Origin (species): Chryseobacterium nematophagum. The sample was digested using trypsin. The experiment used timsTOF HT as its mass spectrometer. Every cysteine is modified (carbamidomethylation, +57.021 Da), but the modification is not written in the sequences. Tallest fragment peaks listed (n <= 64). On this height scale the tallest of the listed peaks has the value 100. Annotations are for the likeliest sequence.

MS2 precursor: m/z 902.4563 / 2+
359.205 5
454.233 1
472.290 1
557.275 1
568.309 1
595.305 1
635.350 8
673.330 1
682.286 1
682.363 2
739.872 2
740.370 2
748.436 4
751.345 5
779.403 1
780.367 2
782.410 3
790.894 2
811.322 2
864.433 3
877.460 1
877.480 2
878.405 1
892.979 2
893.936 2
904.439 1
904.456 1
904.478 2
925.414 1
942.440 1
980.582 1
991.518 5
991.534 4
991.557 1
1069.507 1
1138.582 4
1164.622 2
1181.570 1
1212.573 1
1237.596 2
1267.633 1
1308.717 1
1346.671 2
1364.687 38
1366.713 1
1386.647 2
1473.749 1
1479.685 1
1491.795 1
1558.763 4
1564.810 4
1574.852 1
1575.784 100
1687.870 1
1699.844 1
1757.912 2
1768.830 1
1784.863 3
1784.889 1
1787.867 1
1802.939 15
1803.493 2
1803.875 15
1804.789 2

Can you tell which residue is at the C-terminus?
Arginine, R.

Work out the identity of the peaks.
359.205 = y3 +SPR, 472.290 = y4 +L, 635.350 = y5 +Y, 748.436 = y6 +I, 877.480 = y7 +E, 991.518 = y8 +N, 1138.582 = y9 +F, 1267.633 = y10 +E, 1364.687 = y11 +P, 739.872 = y12^2 +N, 1575.784 = y13 +P, 1346.671 = y11-H2O, 1558.763 = y13-NH3, 893.936 = parent-NH3^2, 740.370 = y12^2 13C

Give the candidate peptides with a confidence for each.
DIPNPEFNEIYLSPR [0.99]